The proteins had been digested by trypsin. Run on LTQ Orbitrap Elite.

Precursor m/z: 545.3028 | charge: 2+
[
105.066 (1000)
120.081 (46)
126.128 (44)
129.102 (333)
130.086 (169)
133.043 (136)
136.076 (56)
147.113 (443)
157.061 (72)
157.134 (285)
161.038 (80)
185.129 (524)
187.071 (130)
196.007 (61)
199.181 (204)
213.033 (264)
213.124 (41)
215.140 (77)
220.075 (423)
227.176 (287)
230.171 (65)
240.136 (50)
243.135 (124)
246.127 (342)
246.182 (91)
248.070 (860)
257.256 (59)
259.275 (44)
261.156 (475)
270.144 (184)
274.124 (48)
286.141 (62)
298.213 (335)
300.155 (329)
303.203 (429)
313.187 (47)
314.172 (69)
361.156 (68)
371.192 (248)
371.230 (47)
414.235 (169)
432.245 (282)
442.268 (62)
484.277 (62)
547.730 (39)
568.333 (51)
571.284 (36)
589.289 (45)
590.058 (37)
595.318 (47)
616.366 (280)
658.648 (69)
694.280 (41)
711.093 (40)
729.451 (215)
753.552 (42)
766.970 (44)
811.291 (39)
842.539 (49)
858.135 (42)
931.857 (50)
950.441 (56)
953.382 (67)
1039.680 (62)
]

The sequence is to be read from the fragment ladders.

The precursor's neutral mass is 1088.591 Da, given m/z 545.3028 and charge 2+.

The y series goes from the C-terminus, and its starting value is water plus a proton (19.018):
y1 147.113: +128.095 = K
y2 246.182: +99.069 = V
y3 303.203: +57.021 = G
y4 432.245: +129.042 = E
y6 616.366: +184.121 = a gap (could be A + L/I, in either order)
y7 729.451: +113.085 = L/I
y8 842.539: +113.088 = L/I
Beyond the last y ion, up to the whole peptide (MH+): 247.06 = a gap (could be C(+57.02) + S, in either order)

Series: b; read from: N-terminus; start: a proton (1.007):
b2 248.070: +247.063 = a gap (could be C(+57.02) + S, in either order)
b3 361.156: +113.086 = L/I

These singly charged ions give only part of the sequence: [247.063]LL[184.121]EGVK. I and L are not distinguished.

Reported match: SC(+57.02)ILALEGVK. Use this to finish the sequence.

Gap 247.063 -> SC(+57.02) (247.063)
Gap 184.121 -> AL (184.121)
The whole peptide comes to 1088.590 Da, against 1088.591 measured.

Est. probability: 99%
Assignments: 147.113 = y1, 246.182 = y2, 303.203 = y3, 432.245 = y4, 616.366 = y6, 729.451 = y7, 842.539 = y8, 248.070 = b2, 361.156 = b3, 129.102 = y1-H2O, 130.086 = y1-NH3, 414.235 = y4-H2O, 220.075 = a2, 286.141 = internal EGV, 298.213 = internal ILA, 300.155 = internal LEG, 314.172 = internal ALE, 371.192 = internal ALEG, 133.043 = immonium C(cam)